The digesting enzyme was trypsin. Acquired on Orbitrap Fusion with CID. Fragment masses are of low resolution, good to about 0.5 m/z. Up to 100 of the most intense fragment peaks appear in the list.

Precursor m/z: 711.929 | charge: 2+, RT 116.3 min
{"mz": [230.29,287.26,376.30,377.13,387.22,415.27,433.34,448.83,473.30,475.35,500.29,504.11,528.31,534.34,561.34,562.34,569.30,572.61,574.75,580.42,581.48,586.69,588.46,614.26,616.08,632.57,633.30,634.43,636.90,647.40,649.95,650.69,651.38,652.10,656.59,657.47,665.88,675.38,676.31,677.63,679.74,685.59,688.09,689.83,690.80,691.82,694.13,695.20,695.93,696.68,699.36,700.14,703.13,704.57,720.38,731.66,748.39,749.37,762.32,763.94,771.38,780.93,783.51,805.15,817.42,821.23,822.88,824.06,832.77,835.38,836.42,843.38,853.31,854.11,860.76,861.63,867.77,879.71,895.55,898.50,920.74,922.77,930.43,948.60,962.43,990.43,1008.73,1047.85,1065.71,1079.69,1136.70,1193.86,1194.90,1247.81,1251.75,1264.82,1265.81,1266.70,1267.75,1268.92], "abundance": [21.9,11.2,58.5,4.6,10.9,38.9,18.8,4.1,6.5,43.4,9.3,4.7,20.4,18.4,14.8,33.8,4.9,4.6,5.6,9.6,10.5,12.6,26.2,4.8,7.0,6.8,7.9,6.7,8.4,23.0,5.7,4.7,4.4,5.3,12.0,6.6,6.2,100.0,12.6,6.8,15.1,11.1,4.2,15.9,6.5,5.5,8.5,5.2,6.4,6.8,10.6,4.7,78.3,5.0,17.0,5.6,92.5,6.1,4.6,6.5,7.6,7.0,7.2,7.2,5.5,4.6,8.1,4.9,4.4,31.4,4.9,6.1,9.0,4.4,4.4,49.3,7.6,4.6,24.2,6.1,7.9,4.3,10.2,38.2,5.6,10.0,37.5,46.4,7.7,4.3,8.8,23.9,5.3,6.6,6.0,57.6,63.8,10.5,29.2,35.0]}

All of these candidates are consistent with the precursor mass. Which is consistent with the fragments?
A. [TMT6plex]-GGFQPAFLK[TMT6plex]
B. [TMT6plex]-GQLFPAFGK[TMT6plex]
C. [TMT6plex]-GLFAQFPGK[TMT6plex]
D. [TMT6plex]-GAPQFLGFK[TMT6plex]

Answer: B ([TMT6plex]-GQLFPAFGK[TMT6plex]).

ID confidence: 99%
Peak labels: b1 287.26 | y1 376.30 | y1 isotope 377.13 | a2 387.22 | b2 415.27 | y2 433.34 | a3 500.29 | b3 528.31 | y3-H2O 562.34 | y3 580.42 | a4 647.40 | y4 651.38 | b4 675.38 | b4 isotope 676.31 | precursor-H2O^2 703.13 | y5 748.39 | y5 isotope 749.37 | y6 895.55 | b7 990.43 | y7 1008.73 | y8 1136.70